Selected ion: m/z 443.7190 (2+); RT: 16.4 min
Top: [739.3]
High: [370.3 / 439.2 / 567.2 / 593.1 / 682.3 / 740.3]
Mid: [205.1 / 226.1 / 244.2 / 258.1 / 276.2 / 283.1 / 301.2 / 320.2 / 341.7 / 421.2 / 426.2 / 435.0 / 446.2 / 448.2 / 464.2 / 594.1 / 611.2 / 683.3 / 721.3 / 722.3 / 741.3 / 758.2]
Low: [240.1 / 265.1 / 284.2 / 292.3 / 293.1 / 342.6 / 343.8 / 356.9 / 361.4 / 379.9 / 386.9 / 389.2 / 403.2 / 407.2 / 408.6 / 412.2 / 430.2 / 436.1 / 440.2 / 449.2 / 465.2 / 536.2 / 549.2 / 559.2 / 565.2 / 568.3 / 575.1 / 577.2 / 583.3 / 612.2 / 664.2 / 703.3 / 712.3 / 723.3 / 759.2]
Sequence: FGDKYEK (confident, 99%)
PTMs: none | Formula: C41H59N9O13 | Calculated monoisotopic mass: 885.4232 Da | Precursor error: +0.2 ppm | Intensity explained: 61% | Bond coverage: 5 of 6 | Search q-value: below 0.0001 | From protein: Uncharacterized protein YddJ (yddJ, P96647) | Position in protein: 86-92 | Species: Bacillus subtilis | Stretches of unproven order: E6-K7
Peaks accounted for: 205.1: b2 | 258.1: y2-H2O | 276.2: y2 | 320.2: b3 | 370.3: y6^2 | 430.2: b4-H2O | 435.0: parent-H2O^2 | 439.2: y3 | 440.2: y3 iso1 | 448.2: b4 | 549.2: y4-H2O | 567.2: y4 | 568.3: y4 iso1 | 583.3: a5 | 593.1: b5-H2O | 611.2: b5 | 612.2: b5 iso1 | 682.3: y5 | 683.3: y5 iso1 | 721.3: y6-H2O | 739.3: y6

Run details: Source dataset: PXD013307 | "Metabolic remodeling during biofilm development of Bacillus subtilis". The sample derives from Bacillus subtilis subsp. subtilis NCIB 3610 = ATCC 6051 = DSM 10. Sample conditions: strain: NCIB 3610; material: pellicle biofilm cells; time: 32 h. Protein cleavage by trypsin. Fragmentation technique: HCD. Fragments were measured at unit resolution, so match them within 0.5 m/z.